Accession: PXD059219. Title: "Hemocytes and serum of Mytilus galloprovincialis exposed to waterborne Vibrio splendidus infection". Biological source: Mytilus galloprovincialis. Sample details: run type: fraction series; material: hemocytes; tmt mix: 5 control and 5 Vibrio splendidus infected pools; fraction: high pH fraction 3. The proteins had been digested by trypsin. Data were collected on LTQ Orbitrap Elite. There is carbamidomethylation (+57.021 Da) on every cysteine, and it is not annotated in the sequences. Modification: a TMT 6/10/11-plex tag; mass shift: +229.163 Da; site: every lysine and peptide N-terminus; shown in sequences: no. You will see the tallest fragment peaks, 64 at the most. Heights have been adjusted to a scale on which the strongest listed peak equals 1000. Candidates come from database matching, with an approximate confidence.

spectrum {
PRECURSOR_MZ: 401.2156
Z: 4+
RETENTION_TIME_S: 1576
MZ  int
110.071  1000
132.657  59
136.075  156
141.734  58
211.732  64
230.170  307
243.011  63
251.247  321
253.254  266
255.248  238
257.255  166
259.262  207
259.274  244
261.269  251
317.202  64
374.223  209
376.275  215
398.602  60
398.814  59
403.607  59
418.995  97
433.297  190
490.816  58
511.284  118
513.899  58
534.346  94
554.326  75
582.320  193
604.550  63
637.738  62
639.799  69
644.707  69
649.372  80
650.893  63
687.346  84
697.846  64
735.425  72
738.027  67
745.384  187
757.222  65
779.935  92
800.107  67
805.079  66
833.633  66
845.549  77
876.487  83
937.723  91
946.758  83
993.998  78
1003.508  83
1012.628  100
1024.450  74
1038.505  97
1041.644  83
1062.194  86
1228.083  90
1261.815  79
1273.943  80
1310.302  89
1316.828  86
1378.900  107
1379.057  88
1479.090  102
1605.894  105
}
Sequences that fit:
- SGHAYHADTGK [99%]
Mods: only the fixed ones; Bonds covered: 9 of 10; Cleavage: one end was not made by the enzyme; Order taken from the database: H6-A7
Fragment matches: 110.071 [immonium H] | 136.075 [immonium Y] | 230.170 [cleaved tag] | 317.202 [b1] | 374.223 [b2] | 376.275 [y1] | 433.297 [y2] | 511.284 [b3] | 534.346 [y3] | 554.326 [a4] | 582.320 [b4] | 649.372 [y4] | 745.384 [b5] | 1003.508 [y7-NH3]